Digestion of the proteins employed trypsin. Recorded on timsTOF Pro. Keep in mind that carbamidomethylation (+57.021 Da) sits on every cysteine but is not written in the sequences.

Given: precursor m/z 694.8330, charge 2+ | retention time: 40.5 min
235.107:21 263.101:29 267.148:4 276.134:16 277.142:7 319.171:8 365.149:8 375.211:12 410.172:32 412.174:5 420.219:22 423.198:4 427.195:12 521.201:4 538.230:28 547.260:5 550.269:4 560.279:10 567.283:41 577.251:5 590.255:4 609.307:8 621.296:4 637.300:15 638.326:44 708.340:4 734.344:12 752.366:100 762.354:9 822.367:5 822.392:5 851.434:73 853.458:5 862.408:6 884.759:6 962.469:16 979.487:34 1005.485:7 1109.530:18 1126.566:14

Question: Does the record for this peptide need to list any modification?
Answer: No, none.

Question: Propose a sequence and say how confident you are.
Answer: DFFQVNAFTSGR (confidence 99%)

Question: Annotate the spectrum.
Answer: y7 752.366, y8 851.434, y6 638.326, y5 567.283, y9 979.487, b3 410.172, b2 263.101, b4 538.230, y4 420.219, a2 235.107, y10-NH3 1109.530, FQ internal 276.134, y9-NH3 962.469, b5 637.300, y10 1126.566, y7-H2O 734.344, y3 319.171, b7 822.367, FFQ internal 423.198, y6-NH3 621.296, b4-NH3 521.201, y5-NH3 550.269

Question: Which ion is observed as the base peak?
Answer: The peak at m/z 752.366 is y7: the last 7 residues (NAFTSGR), charge 1+.

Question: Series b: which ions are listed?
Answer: b2, b3, b4, b5 and b7.

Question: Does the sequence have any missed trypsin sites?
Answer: No.

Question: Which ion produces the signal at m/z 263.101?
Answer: The signal at m/z 263.101 corresponds to b2, namely the first 2 residues (DF), charge 1+.